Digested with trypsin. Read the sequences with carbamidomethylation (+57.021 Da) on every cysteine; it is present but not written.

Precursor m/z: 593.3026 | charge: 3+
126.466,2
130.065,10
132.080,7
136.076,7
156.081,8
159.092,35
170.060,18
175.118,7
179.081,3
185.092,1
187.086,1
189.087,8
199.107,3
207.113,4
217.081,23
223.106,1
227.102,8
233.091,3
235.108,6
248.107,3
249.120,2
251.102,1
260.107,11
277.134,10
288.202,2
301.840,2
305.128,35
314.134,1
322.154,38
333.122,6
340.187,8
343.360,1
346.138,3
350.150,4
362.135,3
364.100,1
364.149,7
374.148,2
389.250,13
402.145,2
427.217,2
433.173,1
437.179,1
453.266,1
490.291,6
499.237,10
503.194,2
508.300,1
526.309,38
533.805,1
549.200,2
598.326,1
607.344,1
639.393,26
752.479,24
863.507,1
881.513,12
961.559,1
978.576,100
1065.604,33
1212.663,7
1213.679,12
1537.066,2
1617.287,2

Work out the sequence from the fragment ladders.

Neutral mass 1776.886 Da (precursor m/z 593.3026, 3+).

The y series goes from the C-terminus, and its starting value is water plus a proton (19.018):
y1 175.118: +156.100 = R
y2 288.202: +113.084 = L/I
y3 389.250: +101.048 = T
y4 526.309: +137.059 = H
y5 639.393: +113.084 = L/I
y6 752.479: +113.086 = L/I
y7 881.513: +129.034 = E
y8 978.576: +97.063 = P
y9 1065.604: +87.028 = S
y10 1212.663: +147.059 = F
Delta mass, final y ion to intact peptide (MH+): 565.23 = a gap (residues unknown)

b ladder as read from the N-terminus, with a proton (1.007) as the base:
b2 350.150: +349.143 = possibly W + Y (order not shown)
b3 437.179: +87.029 = S

Between the cleavages of b 437.179 and y 1212.663, by the precursor mass: 129.06 = E

Putting the steps together: {349.143}SEFSPELLHTLR. This is not a full sequence. Each L may be isoleucine.

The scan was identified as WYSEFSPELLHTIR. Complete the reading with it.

- WY: calculated 349.143, observed 349.143
The whole peptide comes to 1776.884 Da, against 1776.886 measured.

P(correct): 99%
Peaks accounted for:
175.118 → y1
288.202 → y2
389.250 → y3
526.309 → y4
639.393 → y5
752.479 → y6
881.513 → y7
978.576 → y8
1065.604 → y9
1212.663 → y10
350.150 → b2
437.179 → b3
508.300 → y4-H2O
863.507 → y7-H2O
598.326 → y10-NH3^2+
322.154 → a2
185.092 → internal SP
189.087 → internal SE-CO
199.107 → internal PE-CO
207.113 → internal FS-CO
217.081 → internal SE
223.106 → internal YS-CO
227.102 → internal PE
233.091 → internal YS-H2O
235.108 → internal FS
251.102 → internal YS
314.134 → internal SPE
340.187 → internal PEL
346.138 → internal SEF-H2O
364.149 → internal SEF
427.217 → internal SPEL
136.076 → immonium Y
159.092 → immonium W